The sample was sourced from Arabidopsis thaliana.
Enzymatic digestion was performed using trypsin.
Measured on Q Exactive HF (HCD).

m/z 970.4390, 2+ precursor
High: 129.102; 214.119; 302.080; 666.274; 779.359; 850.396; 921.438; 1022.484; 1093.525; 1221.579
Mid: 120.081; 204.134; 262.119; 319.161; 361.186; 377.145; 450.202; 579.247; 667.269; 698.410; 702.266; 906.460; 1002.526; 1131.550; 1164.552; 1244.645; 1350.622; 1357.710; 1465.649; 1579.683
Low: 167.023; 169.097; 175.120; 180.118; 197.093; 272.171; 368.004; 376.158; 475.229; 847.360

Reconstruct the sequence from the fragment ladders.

The precursor m/z of 970.4390 at charge 2+ translates to a neutral mass of 1938.863 Da.

The y series goes from the C-terminus, and its starting value is water plus a proton (19.018):
y2 204.134: +185.116 = a gap that fits G + K (order open)
y3 319.161: +115.027 = D
y4 450.202: +131.041 = M
y5 579.247: +129.045 = E
y6 666.274: +87.027 = S
y7 779.359: +113.085 = L/I
y8 850.396: +71.037 = A
y9 921.438: +71.042 = A
y10 1022.484: +101.046 = T
y11 1093.525: +71.041 = A
y12 1164.552: +71.027 = A
y13 1221.579: +57.027 = G
y14 1350.622: +129.043 = E
y15 1465.649: +115.027 = D
y16 1579.683: +114.034 = N
Whole peptide (MH+) minus the last y ion: 360.19 = an unread stretch

b ions, from the N-terminus, starting at a proton (1.007):
b2 214.119: +213.112 = a gap that fits G + R, or N + V (order open)
b3 361.186: +147.067 = F
b4 475.229: +114.043 = N
b 847.360: +372.131 = an unread stretch

So far the sequence reads [gap 213.112]FNDEGAATAALSEMD[gap 185.116], with masses in place of the unread parts. Each L may be isoleucine.

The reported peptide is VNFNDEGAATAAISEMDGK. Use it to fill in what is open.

VN weighs 213.111, for the gap of 213.112.
GK weighs 185.116, for the gap of 185.116.
Its calculated mass is 1938.863 Da, and the precursor gives 1938.863.

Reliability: 99%
What each peak is:
- 120.081: F immonium
- 129.102: y1-18
- 197.093: b2-17
- 204.134: y2
- 214.119: b2
- 262.119: NF internal
- 319.161: y3
- 361.186: b3
- 377.145: FND internal
- 450.202: y4
- 475.229: b4
- 579.247: y5
- 666.274: y6
- 702.266: b6-17
- 779.359: y7
- 847.360: b8
- 850.396: y8
- 921.438: y9
- 1022.484: y10
- 1093.525: y11
- 1164.552: y12
- 1221.579: y13
- 1350.622: y14
- 1465.649: y15
- 1579.683: y16